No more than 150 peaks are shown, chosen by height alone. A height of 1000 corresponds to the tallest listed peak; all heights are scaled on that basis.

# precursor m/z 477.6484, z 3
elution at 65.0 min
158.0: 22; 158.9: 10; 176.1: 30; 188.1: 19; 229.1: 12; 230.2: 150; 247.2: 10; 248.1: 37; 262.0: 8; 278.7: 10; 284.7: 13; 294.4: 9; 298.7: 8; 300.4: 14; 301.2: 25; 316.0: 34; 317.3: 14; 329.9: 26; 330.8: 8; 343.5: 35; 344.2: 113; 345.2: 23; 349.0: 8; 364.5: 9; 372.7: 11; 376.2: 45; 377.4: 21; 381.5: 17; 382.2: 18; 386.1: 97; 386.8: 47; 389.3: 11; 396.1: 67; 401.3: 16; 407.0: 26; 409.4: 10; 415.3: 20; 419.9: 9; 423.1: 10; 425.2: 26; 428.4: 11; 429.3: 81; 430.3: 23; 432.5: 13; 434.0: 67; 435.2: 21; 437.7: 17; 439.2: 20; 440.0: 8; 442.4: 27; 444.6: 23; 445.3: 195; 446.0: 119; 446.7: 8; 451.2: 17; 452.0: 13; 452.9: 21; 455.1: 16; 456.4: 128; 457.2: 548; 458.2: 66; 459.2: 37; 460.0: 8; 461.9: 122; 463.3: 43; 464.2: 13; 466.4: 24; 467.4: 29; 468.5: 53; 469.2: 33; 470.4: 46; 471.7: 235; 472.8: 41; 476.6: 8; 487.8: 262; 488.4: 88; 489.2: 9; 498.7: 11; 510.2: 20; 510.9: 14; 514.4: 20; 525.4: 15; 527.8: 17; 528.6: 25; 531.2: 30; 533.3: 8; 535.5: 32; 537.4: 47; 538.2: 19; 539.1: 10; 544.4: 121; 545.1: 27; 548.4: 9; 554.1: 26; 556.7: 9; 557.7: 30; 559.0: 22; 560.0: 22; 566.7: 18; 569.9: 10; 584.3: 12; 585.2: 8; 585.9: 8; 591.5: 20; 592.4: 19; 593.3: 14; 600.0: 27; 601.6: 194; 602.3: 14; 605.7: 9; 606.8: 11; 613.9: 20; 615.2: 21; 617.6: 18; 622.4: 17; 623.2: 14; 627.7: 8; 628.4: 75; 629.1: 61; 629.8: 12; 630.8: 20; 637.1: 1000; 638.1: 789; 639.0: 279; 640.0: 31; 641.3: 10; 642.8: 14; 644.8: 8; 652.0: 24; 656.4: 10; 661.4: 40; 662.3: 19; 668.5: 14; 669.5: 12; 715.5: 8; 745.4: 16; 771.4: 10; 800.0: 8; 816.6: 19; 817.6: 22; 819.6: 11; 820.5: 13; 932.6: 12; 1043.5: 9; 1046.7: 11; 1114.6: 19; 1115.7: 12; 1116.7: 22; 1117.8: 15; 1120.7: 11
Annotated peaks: 344.2 = b1 | 376.2 = y1 | 429.3 = a2 | 457.2 = b2 | 458.2 = b2+i | 471.7 = precursor-H2O^3 | 487.8 = y5^2 | 537.4 = b3-NH3 | 544.4 = y6^2
First choice: [+229.1629]-NLPSGK[+229.1629]K[+229.1629], highly likely
Monoisotopic mass: 1429.9225 Da
Mass error: +0.6 ppm
Explained intensity: 21%
Bond coverage: 3 of 6
Source protein: Extended synaptotagmin-2 (ESYT2, A0FGR8)
Organism: Homo sapiens
Precursor neutral mass: 1429.923 Da
Residues the ladder does not order: P3-K6

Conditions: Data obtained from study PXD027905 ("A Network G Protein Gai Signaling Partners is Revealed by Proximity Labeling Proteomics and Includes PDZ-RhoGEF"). Taxon: Homo sapiens. Digestion: trypsin. Note that the data were acquired on Orbitrap Fusion with CID fragmentation. Expect fragment mass errors of up to 0.5 m/z.